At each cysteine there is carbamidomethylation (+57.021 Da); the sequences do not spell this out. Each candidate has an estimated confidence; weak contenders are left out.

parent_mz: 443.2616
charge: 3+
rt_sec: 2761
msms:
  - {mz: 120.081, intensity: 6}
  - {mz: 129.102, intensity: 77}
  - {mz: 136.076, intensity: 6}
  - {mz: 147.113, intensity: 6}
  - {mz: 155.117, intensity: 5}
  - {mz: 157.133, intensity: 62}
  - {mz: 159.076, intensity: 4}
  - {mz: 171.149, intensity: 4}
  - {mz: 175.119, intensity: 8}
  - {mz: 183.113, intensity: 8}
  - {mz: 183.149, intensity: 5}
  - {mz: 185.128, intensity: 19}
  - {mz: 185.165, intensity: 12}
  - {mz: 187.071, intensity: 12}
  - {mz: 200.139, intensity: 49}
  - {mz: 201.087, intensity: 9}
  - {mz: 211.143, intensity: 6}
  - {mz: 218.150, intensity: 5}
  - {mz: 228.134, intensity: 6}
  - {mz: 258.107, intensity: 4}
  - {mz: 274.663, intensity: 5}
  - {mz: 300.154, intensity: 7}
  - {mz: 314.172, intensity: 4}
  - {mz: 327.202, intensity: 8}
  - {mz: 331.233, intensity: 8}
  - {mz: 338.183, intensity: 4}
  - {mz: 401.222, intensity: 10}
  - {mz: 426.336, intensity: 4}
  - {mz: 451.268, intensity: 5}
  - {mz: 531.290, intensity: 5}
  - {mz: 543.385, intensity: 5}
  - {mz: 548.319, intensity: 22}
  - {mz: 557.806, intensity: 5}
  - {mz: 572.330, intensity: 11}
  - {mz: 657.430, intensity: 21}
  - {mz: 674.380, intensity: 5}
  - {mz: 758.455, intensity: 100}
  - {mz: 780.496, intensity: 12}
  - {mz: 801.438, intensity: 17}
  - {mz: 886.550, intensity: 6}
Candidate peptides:
1. ALDAAKPLPIYR (confidence 99%)
PTMs: none
Precursor mass error: -2.3 ppm
Intensity explained: 59%
Bond coverage: 8 of 11
Protein match: Enhancer of polycomb homolog 2 (EPC2, Q52LR7)
Organism: Homo sapiens
Measured neutral mass: 1326.763 Da
Residues the ladder does not order: A1-L2, P7-L8
Peak assignments:
136.076,imm(Y)
157.133,a2
159.076,int DA-CO
175.119,y1
183.149,int PL-CO
185.128,b2
187.071,int DA
200.139,int AK
211.143,int PL
258.107,int DAA
274.663,y4^2
300.154,b3
338.183,y2
451.268,y3
531.290,y4-NH3
548.319,y4
572.330,y10^2
758.455,y6
886.550,y7

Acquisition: The sample originates from Homo sapiens. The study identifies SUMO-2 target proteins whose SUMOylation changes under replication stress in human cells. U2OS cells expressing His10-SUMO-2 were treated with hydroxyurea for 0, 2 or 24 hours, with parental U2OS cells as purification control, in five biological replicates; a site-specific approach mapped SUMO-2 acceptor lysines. Sample details: strain: U2OS; treatment: untreated; time: 0 h; extract: His10-SUMO-2 conjugate purification (denaturing). Proteolysis: trypsin. Fragmentation type: HCD.